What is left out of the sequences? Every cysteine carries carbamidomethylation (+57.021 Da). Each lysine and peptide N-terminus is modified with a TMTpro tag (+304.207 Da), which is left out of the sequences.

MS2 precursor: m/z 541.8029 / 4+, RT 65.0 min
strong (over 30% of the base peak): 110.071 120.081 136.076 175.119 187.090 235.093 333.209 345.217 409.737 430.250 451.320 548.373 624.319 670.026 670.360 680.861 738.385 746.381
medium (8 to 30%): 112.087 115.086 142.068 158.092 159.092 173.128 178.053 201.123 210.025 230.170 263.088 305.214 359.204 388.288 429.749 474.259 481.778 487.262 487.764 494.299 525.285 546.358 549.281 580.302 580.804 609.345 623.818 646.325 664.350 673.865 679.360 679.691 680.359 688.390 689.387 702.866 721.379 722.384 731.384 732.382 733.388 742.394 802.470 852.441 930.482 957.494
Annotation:
- y1 +R, 175.119
- y4 +TLC, 549.281
- y6²⁺ +LR, 409.737
- y7²⁺ +E, 474.259
- y10²⁺ +NTE, 646.325
- y11²⁺ +L, 702.866
- y12²⁺ +A, 738.385
- y14²⁺ +ID, 852.441
- b3²⁺ +RID, 345.217
- b6²⁺ +ALN, 494.299
- b8²⁺ +TE, 609.345
- b9²⁺ +E, 673.865
- y1-NH3, 158.092
- y7-NH3, 930.482
- y9-H2O²⁺, 580.302
- imm R-NH3, 112.087
- whole tag, 305.214
Rank 1: RIDALNTEELRTLCR [99%]
Molecular formula: C84[13C]7H159N27[15N]2O29S
Calculated mass: 2163.1755 Da
Intensity explained: 22%
Bonds covered: 9 of 14
Stretches of unproven order: I2-D3, T7-E8, L10-R11, T12-C14

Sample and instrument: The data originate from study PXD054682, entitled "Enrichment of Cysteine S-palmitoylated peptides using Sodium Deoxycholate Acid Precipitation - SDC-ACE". Species listed for the study: Acyrthosiphon pisum and Mus musculus. The sample: material: tissue membrane protein fraction (pooled TMT mix of six tissues); tmt channels: kidney, heart, brain, liver, brown adipose tissue, white adipose tissue (2 replicates each), tissue mixture; extract: SDC-ACE enriched de-palmitoylated peptides; method: TMTpro labelling, high pH RP fractionation, Orbitrap Exploris 480, HCD; fraction: high pH fraction 05. Proteins were subjected to digestion with trypsin. The experiment used HCD for fragmentation.